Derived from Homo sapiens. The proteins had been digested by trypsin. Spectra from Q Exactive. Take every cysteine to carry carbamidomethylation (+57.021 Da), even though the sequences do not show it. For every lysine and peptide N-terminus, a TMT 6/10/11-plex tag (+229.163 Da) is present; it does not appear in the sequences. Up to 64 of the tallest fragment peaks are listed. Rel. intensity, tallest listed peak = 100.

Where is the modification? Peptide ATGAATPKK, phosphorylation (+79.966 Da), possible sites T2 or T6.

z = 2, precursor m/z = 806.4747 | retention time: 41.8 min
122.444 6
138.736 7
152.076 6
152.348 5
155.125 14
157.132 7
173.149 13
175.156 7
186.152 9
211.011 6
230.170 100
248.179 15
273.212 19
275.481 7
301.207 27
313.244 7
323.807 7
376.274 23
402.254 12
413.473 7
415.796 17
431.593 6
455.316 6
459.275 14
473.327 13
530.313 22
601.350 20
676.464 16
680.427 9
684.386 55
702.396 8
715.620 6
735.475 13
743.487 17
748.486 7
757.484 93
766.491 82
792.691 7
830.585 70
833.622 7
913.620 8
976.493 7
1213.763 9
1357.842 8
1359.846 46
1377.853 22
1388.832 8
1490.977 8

The ion evidence from b3 at 459.275, b4 at 530.313 and b5 at 601.350 matches a modified T6 and not a modification on T2. Site: T6. Peptide: ATGAAT(ph)PKK.

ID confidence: 99%
Peak labels: cleaved tag at 230.170; a1 at 273.212; b1 at 301.207; y1 at 376.274; b2 at 402.254; PK internal at 455.316; b3 at 459.275; b4 at 530.313; b5 at 601.350; b6-H3PO4 at 684.386; p-H3PO4^2 at 757.484; y3 at 830.585; y4-H3PO4 at 913.620; y8-H3PO4 at 1213.763